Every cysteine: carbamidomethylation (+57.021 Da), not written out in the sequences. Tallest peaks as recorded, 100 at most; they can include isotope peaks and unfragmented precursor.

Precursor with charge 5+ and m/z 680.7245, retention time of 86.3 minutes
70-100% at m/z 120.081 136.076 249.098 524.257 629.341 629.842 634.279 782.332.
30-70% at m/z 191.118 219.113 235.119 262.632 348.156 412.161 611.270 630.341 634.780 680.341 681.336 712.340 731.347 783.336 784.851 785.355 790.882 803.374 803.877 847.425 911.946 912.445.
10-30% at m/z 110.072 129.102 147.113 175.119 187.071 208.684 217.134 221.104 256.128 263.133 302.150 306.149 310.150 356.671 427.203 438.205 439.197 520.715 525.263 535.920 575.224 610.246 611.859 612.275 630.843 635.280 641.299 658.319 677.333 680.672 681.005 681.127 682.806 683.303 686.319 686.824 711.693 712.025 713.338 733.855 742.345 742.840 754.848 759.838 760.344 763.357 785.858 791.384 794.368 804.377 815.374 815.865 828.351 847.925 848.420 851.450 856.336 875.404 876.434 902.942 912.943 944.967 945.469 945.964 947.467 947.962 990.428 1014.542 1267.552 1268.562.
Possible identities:
  [-17.0265]-QHYYGSHPSINPFGIIPHGPNIDYTSPHDR - firm, 99%
Mods: cyclisation to pyroglutamate on the N-terminus | Calculated mass: 3398.5857 Da | Precursor error: +0.1 ppm | Matched intensity: 53% | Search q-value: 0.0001 | Precursor neutral mass: 3398.586 Da
Marked peaks: 175.119 [y1]; 427.203 [y3]; 524.257 [y4]; 262.632 [y4²⁺]; 306.149 [y5²⁺]; 712.340 [y6]; 356.671 [y6²⁺]; 875.404 [y7]; 438.205 [y7²⁺]; 990.428 [y8]; 686.319 [y12²⁺]; 754.848 [y13²⁺]; 803.374 [y14²⁺]; 535.920 [y14³⁺]; 944.967 [y17²⁺]; 711.693 [y19³⁺]; 249.098 [b2]; 412.161 [b3]; 575.224 [b4]; 856.336 [b7]; 520.715 [b9²⁺]; 1267.552 [b11]; 634.279 [b11²⁺]; 682.806 [b12²⁺]; 784.851 [b14²⁺]; 348.156 [y6-NH3²⁺]; 794.368 [y14-H2O²⁺]; 221.104 [a2]; 235.119 [int(HP)]; 302.150 [int(PFG)]; 110.072 [immonium H]; 120.081 [immonium F]; 136.076 [immonium Y]; 263.133 [y4²⁺ iso1]; 525.263 [y4 iso1]; 634.780 [b11²⁺ iso1]; 635.280 [b11²⁺ iso2]; 683.303 [b12²⁺ iso1]; 686.824 [y12²⁺ iso1]; 712.025 [y19³⁺ iso1]; 713.338 [y6 iso1]; 785.355 [b14²⁺ iso1]; 785.858 [b14²⁺ iso2]; 803.877 [y14²⁺ iso1]; 804.377 [y14²⁺ iso2]; 945.469 [y17²⁺ iso1]; 945.964 [y17²⁺ iso2]; 1268.562 [b11 iso1]

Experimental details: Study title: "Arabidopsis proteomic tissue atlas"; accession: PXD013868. The biological source of the sample is Arabidopsis thaliana. Recorded for this sample: strain: Columbia-0; genotype: wild type. Enzyme: trypsin. The instrument was Q Exactive HF, and the fragmentation method was HCD.